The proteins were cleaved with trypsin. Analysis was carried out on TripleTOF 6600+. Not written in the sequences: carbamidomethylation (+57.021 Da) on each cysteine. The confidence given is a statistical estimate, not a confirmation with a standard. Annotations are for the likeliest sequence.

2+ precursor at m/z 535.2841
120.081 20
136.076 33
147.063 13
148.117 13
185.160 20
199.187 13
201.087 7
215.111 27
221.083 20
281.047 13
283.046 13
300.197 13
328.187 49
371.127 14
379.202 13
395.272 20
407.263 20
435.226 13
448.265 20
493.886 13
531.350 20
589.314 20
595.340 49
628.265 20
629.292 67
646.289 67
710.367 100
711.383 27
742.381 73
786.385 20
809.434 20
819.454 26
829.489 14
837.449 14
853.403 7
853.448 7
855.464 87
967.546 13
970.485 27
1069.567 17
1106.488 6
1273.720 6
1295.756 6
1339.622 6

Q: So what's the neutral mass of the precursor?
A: Applying (m/z − 1.00728) × 2 yields 1068.554 Da.

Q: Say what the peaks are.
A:
y3+	379.202
y5+	629.292
y6+	742.381
y7+	855.464
y8+	970.485
b3+	328.187
y7-H2O+	837.449
a3+	300.197
precursor+	1069.567
immonium Y	136.076

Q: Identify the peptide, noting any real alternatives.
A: {"VDLLSYMTK": "very high"}

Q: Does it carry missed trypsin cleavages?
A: Count: 0.

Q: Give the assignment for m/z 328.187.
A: The ion at m/z 328.187 is b3+, corresponding to the first 3 residues (VDL), charge 1+.